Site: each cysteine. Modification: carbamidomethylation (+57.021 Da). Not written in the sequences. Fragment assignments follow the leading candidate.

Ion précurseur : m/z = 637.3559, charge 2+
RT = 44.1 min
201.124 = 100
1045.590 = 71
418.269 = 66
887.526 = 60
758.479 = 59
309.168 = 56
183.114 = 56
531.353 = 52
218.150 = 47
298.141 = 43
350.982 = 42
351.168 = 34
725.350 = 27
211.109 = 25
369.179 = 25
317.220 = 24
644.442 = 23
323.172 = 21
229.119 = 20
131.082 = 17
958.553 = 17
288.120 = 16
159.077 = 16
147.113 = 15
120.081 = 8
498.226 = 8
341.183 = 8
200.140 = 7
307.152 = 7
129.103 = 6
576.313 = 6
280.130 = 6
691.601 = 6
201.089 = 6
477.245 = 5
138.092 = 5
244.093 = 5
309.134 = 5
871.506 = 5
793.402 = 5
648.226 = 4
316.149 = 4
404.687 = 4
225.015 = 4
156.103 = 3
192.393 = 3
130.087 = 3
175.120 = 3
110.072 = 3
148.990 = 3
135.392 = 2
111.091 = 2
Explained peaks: y1-H2O = 129.103 | y1-NH3 = 130.087 | internal-SA-CO = 131.082 | y1 = 147.113 | internal-SA = 159.077 | y2-H2O = 200.140 | internal-AE = 201.089 | a2 = 201.124 | b2-H2O = 211.109 | y2 = 218.150 | b2 = 229.119 | internal-EN = 244.093 | internal-SAE = 288.120 | b3-H2O = 298.141 | b3 = 316.149 | y3 = 317.220 | b4-H2O = 369.179 | y4 = 418.269 | b5-H2O = 498.226 | y5 = 531.353 | y6 = 644.442 | b7-H2O = 725.350 | y7 = 758.479 | y8 = 887.526 | y9 = 958.553 | y10 = 1045.590
Top hit: EVSAENILTVAK
Confidence: confident
Could also be: none found
PTMs: none
Molecular formula: C55H96N14O20
Theoretical neutral mass: 1272.6925 Da
From protein: WASH complex subunit 3 (WASHC3, Q9Y3C0)
Location: 121-132

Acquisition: Source organism: Homo sapiens. Note that fragmentation was by HCD.